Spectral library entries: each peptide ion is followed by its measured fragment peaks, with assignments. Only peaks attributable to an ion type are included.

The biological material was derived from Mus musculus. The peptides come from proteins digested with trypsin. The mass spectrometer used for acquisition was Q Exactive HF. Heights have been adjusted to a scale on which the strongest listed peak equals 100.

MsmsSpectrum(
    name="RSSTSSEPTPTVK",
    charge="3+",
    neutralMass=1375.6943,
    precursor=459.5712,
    mz=[102.06, 129.10, 130.09, 147.11, 171.11, 181.10, 189.09, 199.07, 199.11, 217.08, 246.18, 251.12, 280.17, 294.64, 298.18, 321.69, 331.17, 347.23, 397.21, 414.21, 426.27, 432.22, 444.28, 491.26, 496.28, 501.24, 519.25, 545.33, 578.29, 588.27, 606.28, 624.37, 642.38, 707.33, 735.33, 753.42],
    relInt=[86, 33, 9, 17, 23, 11, 8, 26, 26, 12, 12, 5, 15, 5, 7, 50, 7, 7, 10, 12, 13, 23, 87, 11, 7, 34, 43, 22, 19, 72, 59, 19, 100, 27, 35, 12],
    assignment=["imm(E)", "y(1)-H2O", "y(1)-NH3", "y(1)", "internal-PT-CO", "internal-PT-H2O", "internal-ST", "internal-SE-H2O", "internal-PT", "internal-SE", "y(2)", "b(5)-H2O++", "internal-PTV-H2O", "b(6)-H2O++", "internal-PTV", "y(6)++", "b(3)", "y(3)", "internal-PTPT", "b(4)-H2O", "y(4)-H2O", "b(4)", "y(4)", "a(5)", "internal-PTPTV", "b(5)-H2O", "b(5)", "y(5)", "a(6)", "b(6)-H2O", "b(6)", "y(6)-H2O", "y(6)", "a(7)", "b(7)", "y(7)-H2O"]
)
Confidence: 0.99

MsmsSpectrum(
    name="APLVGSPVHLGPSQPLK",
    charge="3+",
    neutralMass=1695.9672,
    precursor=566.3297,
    mz=[101.07, 110.07, 129.10, 130.09, 141.10, 145.06, 147.11, 169.10, 183.15, 185.16, 211.14, 213.16, 242.11, 251.15, 260.20, 282.18, 310.21, 341.18, 353.25, 357.25, 381.25, 447.27, 488.78, 489.28, 542.65, 542.99, 586.84, 630.36, 649.86, 658.87, 669.39, 708.40, 726.41, 755.94, 764.95, 839.50, 976.55, 1316.74],
    relInt=[11, 64, 19, 16, 89, 4, 37, 100, 71, 26, 67, 12, 4, 4, 5, 46, 6, 4, 14, 65, 12, 4, 15, 19, 16, 25, 32, 6, 11, 63, 21, 85, 68, 5, 64, 40, 24, 10],
    assignment=["imm(Q)", "imm(H)", "y(1)-H2O", "y(1)-NH3", "a(2)", "internal-GS", "y(1)", "b(2)", "internal-PL-CO", "internal-LV-CO", "internal-PL", "internal-LV", "internal-GSP", "internal-HL", "y(2)", "b(3)", "internal-PLV", "internal-VGSP", "a(4)", "y(3)", "b(4)", "internal-PVHL", "y(9)++", "y(9)++ isotope", "y(16)+++", "y(16)+++ isotope", "y(11)++", "y(12)++", "y(13)-H2O++", "y(13)++", "y(6)", "y(14)++", "y(7)", "y(15)-H2O++", "y(15)++", "y(8)", "y(9)", "y(13)"]
)
Confidence: 0.99

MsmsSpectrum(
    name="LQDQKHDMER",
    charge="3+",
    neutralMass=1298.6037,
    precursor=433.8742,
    mz=[110.07, 175.12, 244.09, 344.15, 463.22, 529.74, 550.23, 585.26, 593.77, 687.29, 815.38],
    relInt=[11, 36, 11, 17, 12, 49, 51, 70, 12, 100, 13],
    assignment=["imm(H)", "y(1)", "internal-QD", "y(5)++", "y(7)-H2O++", "y(8)++", "y(4)", "y(9)-NH3++", "y(9)++", "y(5)", "y(6)"]
)
Confidence: 0.99